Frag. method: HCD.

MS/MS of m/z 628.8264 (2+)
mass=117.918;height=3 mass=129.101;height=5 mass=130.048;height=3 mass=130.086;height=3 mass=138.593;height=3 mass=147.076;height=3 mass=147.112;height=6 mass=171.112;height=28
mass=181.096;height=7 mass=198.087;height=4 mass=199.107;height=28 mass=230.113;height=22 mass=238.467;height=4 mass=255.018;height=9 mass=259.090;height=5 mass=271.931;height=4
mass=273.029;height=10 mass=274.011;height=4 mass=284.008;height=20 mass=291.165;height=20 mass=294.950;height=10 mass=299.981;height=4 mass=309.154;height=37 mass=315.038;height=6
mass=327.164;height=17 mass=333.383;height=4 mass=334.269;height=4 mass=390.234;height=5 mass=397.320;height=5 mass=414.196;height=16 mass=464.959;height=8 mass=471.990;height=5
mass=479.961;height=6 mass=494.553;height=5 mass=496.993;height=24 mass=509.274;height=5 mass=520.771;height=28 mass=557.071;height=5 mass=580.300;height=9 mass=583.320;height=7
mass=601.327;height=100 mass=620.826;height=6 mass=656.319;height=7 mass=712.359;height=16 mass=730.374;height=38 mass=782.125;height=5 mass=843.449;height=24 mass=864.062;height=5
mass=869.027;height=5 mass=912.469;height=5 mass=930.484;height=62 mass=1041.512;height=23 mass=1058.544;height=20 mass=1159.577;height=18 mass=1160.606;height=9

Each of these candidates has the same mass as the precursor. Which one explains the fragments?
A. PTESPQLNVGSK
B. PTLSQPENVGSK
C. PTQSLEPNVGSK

Option: C; peptide: PTQSLEPNVGSK. Counting the matched b and y ions gives 7 for A, 8 for B and 14 for C.

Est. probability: 0.99
Marked peaks:
ion	m/z
y1-H2O+	129.101
y1-NH3+	130.086
y1+	147.112
a2+	171.112
b2-H2O+	181.096
b2+	199.107
internal TQ	230.113
y3+	291.165
b3-H2O+	309.154
b3+	327.164
y4+	390.234
b4+	414.196
b5-H2O+	509.274
y10-H2O++	520.771
y11++	580.300
y6-H2O+	583.320
y6+	601.327
b6+	656.319
y7-H2O+	712.359
y7+	730.374
y8+	843.449
y9-H2O+	912.469
y9+	930.484
y10-NH3+	1041.512
y10+	1058.544
y11+	1159.577